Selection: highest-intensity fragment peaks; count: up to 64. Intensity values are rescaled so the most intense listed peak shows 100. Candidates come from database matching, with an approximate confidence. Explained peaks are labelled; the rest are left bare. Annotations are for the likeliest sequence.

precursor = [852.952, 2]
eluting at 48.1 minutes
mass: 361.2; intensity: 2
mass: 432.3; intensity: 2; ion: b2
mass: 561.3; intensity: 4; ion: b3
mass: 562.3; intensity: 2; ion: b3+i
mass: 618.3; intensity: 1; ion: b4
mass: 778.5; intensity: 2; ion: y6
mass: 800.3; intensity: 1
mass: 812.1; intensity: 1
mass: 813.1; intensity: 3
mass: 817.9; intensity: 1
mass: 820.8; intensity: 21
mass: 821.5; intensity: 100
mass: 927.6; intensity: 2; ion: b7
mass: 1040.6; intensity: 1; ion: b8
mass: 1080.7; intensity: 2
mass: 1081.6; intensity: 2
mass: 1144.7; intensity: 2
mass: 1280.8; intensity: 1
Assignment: [+229.1629]-MAEGPLVINQM[+15.9949]TR (0.90)
Elemental formula: C69[13C]4H126N19[15N]O22S2
Matched intensity: 9%
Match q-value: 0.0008
Species: Pelagomonas calceolata
Order taken from the database: M1-A2, P5-V7, N9-R13

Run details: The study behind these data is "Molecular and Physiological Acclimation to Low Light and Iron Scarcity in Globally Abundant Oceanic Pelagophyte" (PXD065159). The sample was prepared from Pelagomonas calceolata. Sample details: strain: CCMP1756; material: cells; medium: Aquil synthetic seawater; mixed conditions: iron replete, deplete and resupply at high and low light, day and night, plus pooled reference; fraction: 9. Peptides were generated by digestion with trypsin. Which instrument and fragmentation? LTQ Orbitrap Velos and CID. MS2 resolution: low (0.5 m/z tolerance).